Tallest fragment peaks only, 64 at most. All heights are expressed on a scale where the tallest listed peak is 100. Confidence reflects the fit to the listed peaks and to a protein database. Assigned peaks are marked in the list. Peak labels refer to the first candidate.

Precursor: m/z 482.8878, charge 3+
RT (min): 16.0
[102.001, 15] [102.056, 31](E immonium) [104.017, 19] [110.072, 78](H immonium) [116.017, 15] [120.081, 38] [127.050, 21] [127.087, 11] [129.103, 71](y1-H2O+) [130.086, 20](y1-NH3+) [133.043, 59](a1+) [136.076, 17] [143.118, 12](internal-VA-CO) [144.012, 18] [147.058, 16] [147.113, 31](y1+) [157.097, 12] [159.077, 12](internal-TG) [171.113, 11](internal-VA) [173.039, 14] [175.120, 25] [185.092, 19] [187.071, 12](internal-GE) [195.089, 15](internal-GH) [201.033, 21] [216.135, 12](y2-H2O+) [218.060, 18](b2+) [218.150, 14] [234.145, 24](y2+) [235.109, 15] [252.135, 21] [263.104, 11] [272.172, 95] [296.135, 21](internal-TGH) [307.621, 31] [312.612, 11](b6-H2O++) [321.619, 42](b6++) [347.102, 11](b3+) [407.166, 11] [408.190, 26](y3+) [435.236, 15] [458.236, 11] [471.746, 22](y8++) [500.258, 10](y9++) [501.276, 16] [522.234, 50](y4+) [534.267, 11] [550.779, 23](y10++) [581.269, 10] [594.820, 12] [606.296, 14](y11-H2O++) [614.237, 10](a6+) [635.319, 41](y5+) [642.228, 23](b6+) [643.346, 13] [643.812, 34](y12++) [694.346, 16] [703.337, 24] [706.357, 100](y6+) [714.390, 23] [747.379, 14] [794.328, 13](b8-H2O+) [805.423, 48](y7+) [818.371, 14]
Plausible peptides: {"C(+57.02)GETGHVAINC(+71.04)SK": "90%"}
PTMs: carbamidomethylation on C1 and propionamide on C11 | Formula: C57H95N19O21S2 | Calculated mass: 1445.6391 Da | Mass error: +1.7 ppm | Intensity explained: 59% | Cleavages seen: 12 of 12

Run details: The sample is from Homo sapiens. The sample: treatment: bait: biotinylated LINC00955 RNA probe. Proteins were subjected to digestion with trypsin. The fragmentation method was HCD, and the measurements were made on Q Exactive HF.